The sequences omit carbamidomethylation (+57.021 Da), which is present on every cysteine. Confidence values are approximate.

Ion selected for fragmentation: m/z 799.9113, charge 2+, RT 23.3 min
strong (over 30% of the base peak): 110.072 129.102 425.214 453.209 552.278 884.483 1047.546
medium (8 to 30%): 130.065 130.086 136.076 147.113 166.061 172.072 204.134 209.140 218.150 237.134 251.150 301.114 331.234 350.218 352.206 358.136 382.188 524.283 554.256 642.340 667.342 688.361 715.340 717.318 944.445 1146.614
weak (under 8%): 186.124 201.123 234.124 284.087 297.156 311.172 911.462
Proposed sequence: SDIHVYPVNQDIAK
Match confidence: almost certain
Calculated mass: 1597.8100 Da | Error: -1.2 ppm | Intensity explained: 85% | Backbone bonds with an ion: 8 of 13 | Protein: Acetyl-coenzyme A synthetase (acs, B6EN99) | Protein positions: 2-15 | Observed mass: 1597.808 Da | Stretches of unproven order: S1-I3, P7-V8, N9-D11
Assigned peaks: 110.07 H immonium; 129.10 y1-H2O; 130.09 y1-NH3; 136.08 Y immonium; 147.11 y1; 201.12 y2-NH3; 209.14 int(HV-CO); 218.15 y2; 237.13 int(HV); 251.15 int(IH); 311.17 int(PVN); 331.23 y3; 350.22 int(IHV); 358.14 int(NQD); 425.21 a4; 453.21 b4; 524.28 a5; 552.28 b5; 554.26 int(PVNQD); 642.34 y11++; 667.34 int(PVNQDI); 688.36 y6; 715.34 b6; 884.48 y8; 911.46 b8; 1047.55 y9; 1146.61 y10

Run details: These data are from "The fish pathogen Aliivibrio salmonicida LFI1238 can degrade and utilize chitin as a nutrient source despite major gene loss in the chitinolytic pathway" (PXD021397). Sample species: Aliivibrio salmonicida LFI1238. The protease used was trypsin. Spectra were acquired by HCD fragmentation; the instrument was Q Exactive.